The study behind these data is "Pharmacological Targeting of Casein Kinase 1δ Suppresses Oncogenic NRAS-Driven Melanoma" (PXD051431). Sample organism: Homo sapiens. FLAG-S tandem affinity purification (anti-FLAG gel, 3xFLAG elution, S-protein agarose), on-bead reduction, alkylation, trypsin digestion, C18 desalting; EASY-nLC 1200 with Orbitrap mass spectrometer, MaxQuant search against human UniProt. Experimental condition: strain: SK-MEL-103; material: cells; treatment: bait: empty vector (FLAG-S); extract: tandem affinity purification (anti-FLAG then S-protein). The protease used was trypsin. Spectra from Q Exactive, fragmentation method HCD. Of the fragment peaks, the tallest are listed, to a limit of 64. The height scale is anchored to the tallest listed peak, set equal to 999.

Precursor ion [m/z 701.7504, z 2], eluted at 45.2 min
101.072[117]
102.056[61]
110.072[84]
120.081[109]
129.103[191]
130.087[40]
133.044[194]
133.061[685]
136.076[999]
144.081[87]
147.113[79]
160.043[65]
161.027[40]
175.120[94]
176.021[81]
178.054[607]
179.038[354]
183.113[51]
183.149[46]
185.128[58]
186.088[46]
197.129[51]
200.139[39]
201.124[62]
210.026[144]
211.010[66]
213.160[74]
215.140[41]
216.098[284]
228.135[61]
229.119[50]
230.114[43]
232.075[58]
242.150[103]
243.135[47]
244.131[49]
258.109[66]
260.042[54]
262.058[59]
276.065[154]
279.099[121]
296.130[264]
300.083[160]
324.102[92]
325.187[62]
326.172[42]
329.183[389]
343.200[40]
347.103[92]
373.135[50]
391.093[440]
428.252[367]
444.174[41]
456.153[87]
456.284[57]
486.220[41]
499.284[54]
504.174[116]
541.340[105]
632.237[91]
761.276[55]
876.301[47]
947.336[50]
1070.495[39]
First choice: DC(+57.02)DLQEDAC(+57.02)YN (99%)
Modifications: carbamidomethylation on C2 and carbamidomethylation on C9 | Chemical formula: C54H79N15O25S2 | Monoisotopic mass: 1401.4813 Da | Explained intensity: 44% | Bond coverage: 9 of 10 | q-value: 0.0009 | Source protein: CCHC-type zinc finger nucleic acid binding protein (CNBP, P62633) | Residues: 66-76 | Precursor neutral mass: 1401.486 Da
Ions assigned:
- 136.08: imm(Y)
- 133.06: y1
- 391.09: b3
- 296.13: y2
- 133.04: imm(C(cam))
- 276.07: b2
- 279.10: y2-NH3
- 101.07: imm(Q)
- 504.17: b4
- 347.10: internal-DAC(+57.02)
- 632.24: b5
- 456.15: y3
- 102.06: imm(E)
- 761.28: b6
- 947.34: b8
- 373.14: internal-QED
- 876.30: b7
- 444.17: internal-QEDA
- 486.22: internal-DLQE